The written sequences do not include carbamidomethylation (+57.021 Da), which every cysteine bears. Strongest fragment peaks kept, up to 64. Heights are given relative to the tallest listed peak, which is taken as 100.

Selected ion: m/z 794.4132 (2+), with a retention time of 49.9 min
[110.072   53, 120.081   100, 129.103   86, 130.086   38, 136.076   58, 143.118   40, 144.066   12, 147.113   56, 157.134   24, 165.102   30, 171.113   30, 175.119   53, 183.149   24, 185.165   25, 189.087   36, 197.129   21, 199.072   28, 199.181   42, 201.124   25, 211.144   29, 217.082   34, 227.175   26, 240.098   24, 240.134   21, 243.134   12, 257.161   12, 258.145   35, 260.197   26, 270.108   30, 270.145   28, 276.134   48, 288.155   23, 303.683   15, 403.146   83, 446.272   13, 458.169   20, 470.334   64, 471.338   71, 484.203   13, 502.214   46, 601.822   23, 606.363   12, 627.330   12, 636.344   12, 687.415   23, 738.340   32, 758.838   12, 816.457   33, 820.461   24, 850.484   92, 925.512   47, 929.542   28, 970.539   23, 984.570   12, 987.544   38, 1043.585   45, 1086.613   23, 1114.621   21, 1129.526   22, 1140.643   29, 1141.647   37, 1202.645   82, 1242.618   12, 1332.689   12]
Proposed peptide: DTADVVHPFFLAQK, 99%
Mods: none
Explained intensity: 41%
Stretches of unproven order: D1-T2, A3-D4, P8-F9, A12-Q13
Fragment matches:
[110.072   53 "immonium H", 120.081   100 "immonium F", 129.103   86 "y1-H2O", 130.086   38 "y1-NH3", 136.076   58 "?", 143.118   40 "?", 144.066   12 "?", 147.113   56 "y1", 157.134   24 "?", 165.102   30 "?", 171.113   30 "?", 175.119   53 "?", 183.149   24 "?", 185.165   25 "?", 189.087   36 "a2", 197.129   21 "?", 199.072   28 "b2-H2O", 199.181   42 "?", 201.124   25 "?", 211.144   29 "?", 217.082   34 "b2", 227.175   26 "?", 240.098   24 "?", 240.134   21 "?", 243.134   12 "?", 257.161   12 "y2-H2O", 258.145   35 "y2-NH3", 260.197   26 "?", 270.108   30 "b3-H2O", 270.145   28 "?", 276.134   48 "?", 288.155   23 "?", 303.683   15 "?", 403.146   83 "b4", 446.272   13 "?", 458.169   20 "?", 470.334   64 "?", 471.338   71 "?", 484.203   13 "b5-H2O", 502.214   46 "b5", 601.822   23 "?", 606.363   12 "y5", 627.330   12 "?", 636.344   12 "?", 687.415   23 "?", 738.340   32 "b7", 758.838   12 "?", 816.457   33 "?", 820.461   24 "?", 850.484   92 "y7", 925.512   47 "?", 929.542   28 "?", 970.539   23 "?", 984.570   12 "?", 987.544   38 "y8", 1043.585   45 "?", 1086.613   23 "y9", 1114.621   21 "?", 1129.526   22 "b10", 1140.643   29 "?", 1141.647   37 "?", 1202.645   82 "?", 1242.618   12 "b11", 1332.689   12 "?"]

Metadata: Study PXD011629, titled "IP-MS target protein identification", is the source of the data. Recorded for this sample: material: SDS-PAGE gel band of immunoprecipitate; treatment: immunoprecipitation with monoclonal antibody; extract: antibody pull-down, in-gel digest. Peptides were produced with trypsin as the protease. The peptide ions were fragmented by HCD.